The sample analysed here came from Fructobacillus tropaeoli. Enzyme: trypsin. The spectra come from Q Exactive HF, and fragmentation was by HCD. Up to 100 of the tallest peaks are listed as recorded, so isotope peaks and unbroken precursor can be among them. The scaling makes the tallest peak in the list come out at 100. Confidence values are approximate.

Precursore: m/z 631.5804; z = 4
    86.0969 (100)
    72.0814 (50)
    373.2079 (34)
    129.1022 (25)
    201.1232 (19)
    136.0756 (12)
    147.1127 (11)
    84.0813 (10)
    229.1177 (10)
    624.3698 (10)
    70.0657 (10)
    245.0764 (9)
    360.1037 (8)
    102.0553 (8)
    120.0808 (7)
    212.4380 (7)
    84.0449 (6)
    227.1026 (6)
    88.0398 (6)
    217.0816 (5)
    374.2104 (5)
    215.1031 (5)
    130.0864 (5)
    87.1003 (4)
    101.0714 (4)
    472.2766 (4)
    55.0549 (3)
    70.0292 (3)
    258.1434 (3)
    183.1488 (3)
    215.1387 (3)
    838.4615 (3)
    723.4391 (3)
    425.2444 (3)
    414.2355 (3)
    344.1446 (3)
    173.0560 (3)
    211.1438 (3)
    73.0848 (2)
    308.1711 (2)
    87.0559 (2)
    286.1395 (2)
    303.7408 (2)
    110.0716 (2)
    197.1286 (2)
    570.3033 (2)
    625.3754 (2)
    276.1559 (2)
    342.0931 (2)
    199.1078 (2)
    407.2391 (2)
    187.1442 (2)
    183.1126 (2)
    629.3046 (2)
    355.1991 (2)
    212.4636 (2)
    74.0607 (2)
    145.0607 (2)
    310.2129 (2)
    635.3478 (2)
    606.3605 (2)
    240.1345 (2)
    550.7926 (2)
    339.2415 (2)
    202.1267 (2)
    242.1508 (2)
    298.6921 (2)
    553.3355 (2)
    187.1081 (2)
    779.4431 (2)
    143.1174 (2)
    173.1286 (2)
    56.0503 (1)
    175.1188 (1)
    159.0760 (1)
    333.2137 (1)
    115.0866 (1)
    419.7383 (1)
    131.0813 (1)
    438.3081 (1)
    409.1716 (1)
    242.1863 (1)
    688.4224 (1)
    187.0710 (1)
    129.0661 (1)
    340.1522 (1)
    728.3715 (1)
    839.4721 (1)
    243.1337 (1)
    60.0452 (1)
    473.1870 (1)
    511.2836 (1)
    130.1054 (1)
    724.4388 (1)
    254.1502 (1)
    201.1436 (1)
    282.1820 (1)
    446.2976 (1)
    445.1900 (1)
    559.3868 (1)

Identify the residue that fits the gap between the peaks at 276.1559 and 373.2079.
A residue mass of 97.0528, that of proline (P), matches the observed gap of 97.0520.

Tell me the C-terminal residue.
Lysine, K.

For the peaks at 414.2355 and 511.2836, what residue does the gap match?
The residue matching the gap of 97.0481 is proline (P), residue mass 97.0528.

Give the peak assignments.
147.1127 y1 | 74.0607 y1++ | 276.1559 y2 | 373.2079 y3 | 187.1081 y3++ | 472.2766 y4 | 779.4431 y7 | 550.7926 y10++ | 173.0560 b2 | 286.1395 b3 | 414.2355 b4 | 511.2836 b5 | 624.3698 b6 | 723.4391 b7 | 838.4615 b8 | 419.7383 b8++ | 129.1022 y1-H2O | 130.0864 y1-NH3 | 355.1991 y3-H2O | 199.1078 b4-NH3++ | 606.3605 b6-H2O | 88.0398 a1 | 145.0607 a2 | 258.1434 a3 | 131.0813 int(SA-CO) | 159.0760 int(SA) | 173.1286 int(LS-CO) | 183.1126 int(LS-H2O) | 183.1488 int(PI-CO) | 197.1286 int(VP) | 201.1232 int(LS) | 211.1438 int(PI) | 215.1031 int(VD) | 217.0816 int(DE-CO) | 227.1026 int(PE) | 229.1177 int(DL) | 242.1863 int(LK) | 245.0764 int(DE) | 308.1711 int(GHL) | 310.2129 int(PIV) | 339.2415 int(LKP) | 342.0931 int(DED-H2O) | 344.1446 int(DLD) | 360.1037 int(DED) | 407.2391 int(GHLV) | 438.3081 int(KPIV) | 445.1900 int(EDLS) | 473.1870 int(DLDE) | 60.0452 imm S | 70.0657 imm P | 72.0814 imm V | 84.0449 imm E-H2O | 84.0813 imm K-NH3 | 86.0969 imm L/I | 102.0553 imm E | 110.0716 imm H | 136.0756 imm Y | 73.0848 imm V isotope | 87.1003 imm L/I isotope | 130.1054 y1-H2O isotope | 202.1267 int(LS) isotope | 374.2104 y3 isotope | 625.3754 b6 isotope | 724.4388 b7 isotope | 839.4721 b8 isotope

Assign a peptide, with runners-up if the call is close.
N(deam)GLKPIVDLDEDLSAYGHLVPEK
Conf.: secure, 98%

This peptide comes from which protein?
Triosephosphate isomerase (tpiA, A0ABM9MTM0), residues 123 to 145 (other genes whose proteins hold it: 1).

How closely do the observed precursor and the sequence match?
Theoretical m/z 631.5799; mass error +0.8 ppm.

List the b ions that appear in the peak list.
b2, b3, b4, b5, b6, b7 and b8.